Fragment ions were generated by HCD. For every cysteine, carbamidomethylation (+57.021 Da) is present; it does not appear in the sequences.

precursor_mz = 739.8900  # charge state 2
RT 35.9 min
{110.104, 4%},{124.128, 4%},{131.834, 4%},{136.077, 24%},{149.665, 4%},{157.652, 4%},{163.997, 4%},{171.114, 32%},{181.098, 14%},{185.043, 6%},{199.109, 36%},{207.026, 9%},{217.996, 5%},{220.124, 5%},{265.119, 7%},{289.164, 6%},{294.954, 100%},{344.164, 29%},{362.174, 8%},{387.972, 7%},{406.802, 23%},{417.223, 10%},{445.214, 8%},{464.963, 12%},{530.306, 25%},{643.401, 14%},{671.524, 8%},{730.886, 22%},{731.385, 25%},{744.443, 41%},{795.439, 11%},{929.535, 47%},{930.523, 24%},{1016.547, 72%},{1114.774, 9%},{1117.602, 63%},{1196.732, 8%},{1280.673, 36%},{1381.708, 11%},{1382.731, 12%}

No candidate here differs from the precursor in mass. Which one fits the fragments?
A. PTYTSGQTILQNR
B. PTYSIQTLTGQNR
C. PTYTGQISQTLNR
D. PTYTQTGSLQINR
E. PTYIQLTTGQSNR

A, that is, PTYTSGQTILQNR. Number of matched b and y ions: 11 for A, 7 for B, 7 for C, 9 for D and 6 for E.

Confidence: 0.99
Assigned peaks: imm(Y) (136.077); a(2) (171.114); b(2)-H2O (181.098); b(2) (199.109); int TY (265.119); y(2) (289.164); b(3)-H2O (344.164); b(3) (362.174); y(3) (417.223); b(4)-H2O (445.214); y(4) (530.306); y(5) (643.401); precursor-H2O^2+ (730.886); precursor-NH3^2+ (731.385); y(6) (744.443); y(8) (929.535); y(9) (1016.547); y(10) (1117.602); y(11) (1280.673); y(12) (1381.708)